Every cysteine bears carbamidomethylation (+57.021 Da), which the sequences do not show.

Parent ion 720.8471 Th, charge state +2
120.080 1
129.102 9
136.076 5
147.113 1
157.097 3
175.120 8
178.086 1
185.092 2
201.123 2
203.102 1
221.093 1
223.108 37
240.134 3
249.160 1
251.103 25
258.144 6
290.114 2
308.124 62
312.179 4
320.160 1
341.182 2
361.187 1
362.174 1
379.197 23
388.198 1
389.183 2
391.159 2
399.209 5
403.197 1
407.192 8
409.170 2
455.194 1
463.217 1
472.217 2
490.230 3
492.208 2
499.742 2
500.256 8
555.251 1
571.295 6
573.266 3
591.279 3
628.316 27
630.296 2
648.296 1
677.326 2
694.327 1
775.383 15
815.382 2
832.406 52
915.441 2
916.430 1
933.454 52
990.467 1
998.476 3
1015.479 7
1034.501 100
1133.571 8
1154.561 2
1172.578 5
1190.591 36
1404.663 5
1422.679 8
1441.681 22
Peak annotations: 175.120 = y1 +R, 312.179 = y2 +H, 399.209 = y3 +S, 500.256 = y4 +T, 571.295 = y5 +A, 628.316 = y6 +G, 775.383 = y7 +F, 388.198 = y7^2, 832.406 = y8 +G, 933.454 = y9 +T, 1034.501 = y10 +T, 1133.571 = y11 +V, 1190.591 = y12 +G, 677.326 = y13^2 +Y, 251.103 = b2 +SY, 308.124 = b3 +G, 407.192 = b4 +V, 815.382 = y8-NH3, 915.441 = y9-H2O, 916.430 = y9-NH3, 1172.578 = y12-H2O, 290.114 = b3-H2O, 389.183 = b4-H2O, 490.230 = b5-H2O, 591.279 = b6-H2O, 648.296 = b7-H2O, 223.108 = a2, 379.197 = a4, 129.102 = int GV-CO, 157.097 = int GV, 185.092 = int TT-H2O, 201.123 = int VT, 203.102 = int TT, 221.093 = int YG, 240.134 = int GVT-H2O, 258.144 = int GVT, 320.160 = int YGV, 120.080 = immonium F, 136.076 = immonium Y
Best candidate: SYGVTTGFGATSHR
Confidence: 99%
Runners-up: nothing close
Molecular formula: C62H93N19O21; Calculated monoisotopic mass: 1439.6793 Da; Error: +0.2 ppm; Precursor neutral mass: 1439.680 Da; Specificity: one end was not made by the enzyme

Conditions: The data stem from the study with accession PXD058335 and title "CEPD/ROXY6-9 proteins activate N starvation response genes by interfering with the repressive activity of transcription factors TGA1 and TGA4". Species: Arabidopsis thaliana. The sample: strain: Col-0; material: root; treatment: biotin 150 µM, 1 h; extract: streptavidin pull-down of biotinylated proteins. Proteolytic enzyme: trypsin. Analysis was carried out on Q Exactive HF. Note that fragments of known charge are reported as if singly charged.